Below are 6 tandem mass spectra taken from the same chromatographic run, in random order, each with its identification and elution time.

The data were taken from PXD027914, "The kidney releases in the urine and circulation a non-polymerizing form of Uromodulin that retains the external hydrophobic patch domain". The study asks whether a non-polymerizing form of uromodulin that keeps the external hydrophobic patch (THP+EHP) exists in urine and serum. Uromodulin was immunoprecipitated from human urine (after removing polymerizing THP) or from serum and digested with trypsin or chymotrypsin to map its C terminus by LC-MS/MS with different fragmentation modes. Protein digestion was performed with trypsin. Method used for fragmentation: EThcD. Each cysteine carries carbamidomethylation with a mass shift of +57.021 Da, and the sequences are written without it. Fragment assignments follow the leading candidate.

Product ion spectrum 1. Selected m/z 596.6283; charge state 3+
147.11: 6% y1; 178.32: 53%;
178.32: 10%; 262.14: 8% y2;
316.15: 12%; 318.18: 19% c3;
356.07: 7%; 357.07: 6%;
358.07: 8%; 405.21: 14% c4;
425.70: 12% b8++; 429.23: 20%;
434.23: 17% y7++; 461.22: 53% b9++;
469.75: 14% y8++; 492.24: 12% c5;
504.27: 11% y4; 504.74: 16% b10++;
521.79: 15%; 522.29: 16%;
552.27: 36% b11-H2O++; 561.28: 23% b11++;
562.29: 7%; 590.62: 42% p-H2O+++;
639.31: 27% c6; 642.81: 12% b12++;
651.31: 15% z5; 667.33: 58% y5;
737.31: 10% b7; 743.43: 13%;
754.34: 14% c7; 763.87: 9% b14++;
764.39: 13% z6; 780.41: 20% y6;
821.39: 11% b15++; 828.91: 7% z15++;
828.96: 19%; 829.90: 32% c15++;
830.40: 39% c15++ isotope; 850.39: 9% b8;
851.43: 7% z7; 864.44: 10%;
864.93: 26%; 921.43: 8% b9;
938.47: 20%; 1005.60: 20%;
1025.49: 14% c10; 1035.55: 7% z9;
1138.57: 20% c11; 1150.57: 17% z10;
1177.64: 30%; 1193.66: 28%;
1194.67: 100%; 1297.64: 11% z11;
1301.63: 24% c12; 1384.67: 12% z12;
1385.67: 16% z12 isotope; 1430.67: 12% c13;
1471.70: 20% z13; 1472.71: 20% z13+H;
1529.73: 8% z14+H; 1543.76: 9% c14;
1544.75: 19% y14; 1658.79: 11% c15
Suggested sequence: DKGSSFDIASIYELDK - 0.99
Elution time: 109.1 minutes

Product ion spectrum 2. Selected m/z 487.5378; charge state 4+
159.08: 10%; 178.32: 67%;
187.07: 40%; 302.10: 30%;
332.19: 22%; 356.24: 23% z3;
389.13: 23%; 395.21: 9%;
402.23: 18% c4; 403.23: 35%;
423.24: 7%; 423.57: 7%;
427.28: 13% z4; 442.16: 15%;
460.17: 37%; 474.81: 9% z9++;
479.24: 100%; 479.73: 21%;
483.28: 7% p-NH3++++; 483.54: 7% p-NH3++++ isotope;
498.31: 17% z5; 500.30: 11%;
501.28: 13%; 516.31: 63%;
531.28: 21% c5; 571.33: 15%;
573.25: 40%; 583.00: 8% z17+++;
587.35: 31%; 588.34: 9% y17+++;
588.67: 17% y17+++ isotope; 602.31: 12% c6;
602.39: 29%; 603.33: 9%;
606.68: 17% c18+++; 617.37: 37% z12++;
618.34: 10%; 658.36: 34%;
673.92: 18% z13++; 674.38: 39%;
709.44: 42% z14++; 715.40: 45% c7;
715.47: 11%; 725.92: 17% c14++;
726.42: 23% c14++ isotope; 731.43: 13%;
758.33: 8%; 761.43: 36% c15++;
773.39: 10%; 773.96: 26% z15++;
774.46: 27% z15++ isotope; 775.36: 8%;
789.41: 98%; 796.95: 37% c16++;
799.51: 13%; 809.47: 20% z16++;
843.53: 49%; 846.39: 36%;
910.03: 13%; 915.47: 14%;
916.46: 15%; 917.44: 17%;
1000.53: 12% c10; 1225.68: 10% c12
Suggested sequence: LAEAEALTPSKPKPAAKPK - 0.99
Further peaks fit a co-eluting peptide: DADSALANAK, 2+, precursor 488.24. Ions: b2 187.07, b3 302.10, y3 332.19, b4 389.13, y4 403.23, b5 460.17, y5 516.31, b6 573.25, y6 587.35, y7 674.38, b8 758.33, y8 789.41
Elution time: 18.4 minutes

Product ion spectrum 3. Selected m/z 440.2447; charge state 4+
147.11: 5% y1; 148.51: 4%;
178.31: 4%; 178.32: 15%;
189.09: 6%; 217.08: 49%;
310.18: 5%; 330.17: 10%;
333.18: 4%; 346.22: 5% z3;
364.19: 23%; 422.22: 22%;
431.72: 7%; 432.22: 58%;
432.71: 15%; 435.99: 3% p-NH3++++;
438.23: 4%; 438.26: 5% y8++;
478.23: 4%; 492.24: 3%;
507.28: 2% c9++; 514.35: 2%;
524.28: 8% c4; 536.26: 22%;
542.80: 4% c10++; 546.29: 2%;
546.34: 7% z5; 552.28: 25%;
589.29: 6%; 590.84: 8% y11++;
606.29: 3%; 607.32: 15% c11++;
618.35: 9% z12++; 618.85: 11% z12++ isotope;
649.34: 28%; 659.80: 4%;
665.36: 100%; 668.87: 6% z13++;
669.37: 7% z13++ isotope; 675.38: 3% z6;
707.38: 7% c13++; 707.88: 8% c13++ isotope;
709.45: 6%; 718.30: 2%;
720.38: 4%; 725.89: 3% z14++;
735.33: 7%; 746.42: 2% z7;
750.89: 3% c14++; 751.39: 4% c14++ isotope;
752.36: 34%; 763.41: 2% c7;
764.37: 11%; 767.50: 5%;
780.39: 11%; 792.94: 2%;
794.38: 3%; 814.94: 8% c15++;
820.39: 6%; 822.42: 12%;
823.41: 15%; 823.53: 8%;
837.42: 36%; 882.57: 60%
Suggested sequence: KYNTAPAHIAETVSKK - 0.99
Further peaks fit a co-eluting peptide: TDLNQYK, 2+, precursor 441.22. Ions: b2 217.08, y2 310.18, b3 330.17, y3 438.23, y4 552.28, y5 665.36, b6 735.33, y6 780.39
Elution time: 14.8 minutes

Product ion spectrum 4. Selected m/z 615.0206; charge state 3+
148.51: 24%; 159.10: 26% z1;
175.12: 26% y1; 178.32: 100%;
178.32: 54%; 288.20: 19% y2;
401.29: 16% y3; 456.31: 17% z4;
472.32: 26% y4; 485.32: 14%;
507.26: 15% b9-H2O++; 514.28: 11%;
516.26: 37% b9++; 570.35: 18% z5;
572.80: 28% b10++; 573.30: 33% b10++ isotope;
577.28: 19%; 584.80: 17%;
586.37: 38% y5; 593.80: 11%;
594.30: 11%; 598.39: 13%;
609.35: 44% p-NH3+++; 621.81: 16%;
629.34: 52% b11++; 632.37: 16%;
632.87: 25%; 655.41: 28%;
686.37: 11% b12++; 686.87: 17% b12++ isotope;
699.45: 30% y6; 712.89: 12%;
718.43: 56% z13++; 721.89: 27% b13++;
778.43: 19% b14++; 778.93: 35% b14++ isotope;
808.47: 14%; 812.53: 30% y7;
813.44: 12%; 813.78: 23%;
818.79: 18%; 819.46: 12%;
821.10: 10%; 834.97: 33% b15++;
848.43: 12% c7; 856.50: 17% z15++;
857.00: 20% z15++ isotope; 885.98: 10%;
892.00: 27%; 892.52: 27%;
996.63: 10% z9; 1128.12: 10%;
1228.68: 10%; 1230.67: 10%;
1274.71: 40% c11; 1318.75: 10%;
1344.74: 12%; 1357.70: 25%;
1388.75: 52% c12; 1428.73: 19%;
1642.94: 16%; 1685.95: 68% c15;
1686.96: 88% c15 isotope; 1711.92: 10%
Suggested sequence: DLYRPGETVLLNALLR - 0.99
Elution time: 136.9 minutes

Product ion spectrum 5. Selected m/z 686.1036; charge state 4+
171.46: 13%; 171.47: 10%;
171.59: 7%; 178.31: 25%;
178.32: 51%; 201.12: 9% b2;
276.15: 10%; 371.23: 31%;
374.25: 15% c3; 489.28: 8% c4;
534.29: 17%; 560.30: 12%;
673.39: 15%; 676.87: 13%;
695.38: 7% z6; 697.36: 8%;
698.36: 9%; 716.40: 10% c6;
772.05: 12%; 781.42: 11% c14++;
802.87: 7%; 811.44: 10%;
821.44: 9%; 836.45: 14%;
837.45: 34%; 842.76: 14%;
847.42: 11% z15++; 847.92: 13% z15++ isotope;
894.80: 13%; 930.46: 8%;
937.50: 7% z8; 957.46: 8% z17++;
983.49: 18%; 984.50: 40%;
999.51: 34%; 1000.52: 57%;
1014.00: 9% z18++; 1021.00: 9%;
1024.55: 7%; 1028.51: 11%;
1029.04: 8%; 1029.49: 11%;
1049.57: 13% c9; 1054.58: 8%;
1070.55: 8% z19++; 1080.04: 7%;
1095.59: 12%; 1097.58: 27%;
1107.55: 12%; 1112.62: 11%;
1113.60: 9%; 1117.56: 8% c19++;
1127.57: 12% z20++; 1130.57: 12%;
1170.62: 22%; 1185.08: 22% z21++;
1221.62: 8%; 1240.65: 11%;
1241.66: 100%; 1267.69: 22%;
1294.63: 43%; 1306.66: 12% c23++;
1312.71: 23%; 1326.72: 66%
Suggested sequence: SIRDNLLYGKPDATDEELWAAVHK - 0.99
Further peaks fit a co-eluting peptide: SLGLYYINVAEK, 2+, precursor 685.37. Ions: y2 276.15, b4 371.23, b5 534.29, y5 560.30, y6 673.39, b6 697.36, y7 836.45, y8 999.51
Elution time: 95.2 minutes

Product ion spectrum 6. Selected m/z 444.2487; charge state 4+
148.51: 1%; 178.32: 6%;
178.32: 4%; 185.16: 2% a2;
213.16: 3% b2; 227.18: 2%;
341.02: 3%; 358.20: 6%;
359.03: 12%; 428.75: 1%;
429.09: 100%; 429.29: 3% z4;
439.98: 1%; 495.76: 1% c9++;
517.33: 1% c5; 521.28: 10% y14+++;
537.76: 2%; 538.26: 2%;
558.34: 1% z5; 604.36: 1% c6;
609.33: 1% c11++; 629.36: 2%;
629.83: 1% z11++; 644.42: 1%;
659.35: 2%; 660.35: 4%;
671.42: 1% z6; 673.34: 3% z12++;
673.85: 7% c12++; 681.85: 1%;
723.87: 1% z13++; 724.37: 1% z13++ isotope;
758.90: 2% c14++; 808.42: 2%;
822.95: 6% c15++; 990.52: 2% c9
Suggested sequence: VIVTSSRDDNLEAVKK - 0.99
Elution time: 27.4 minutes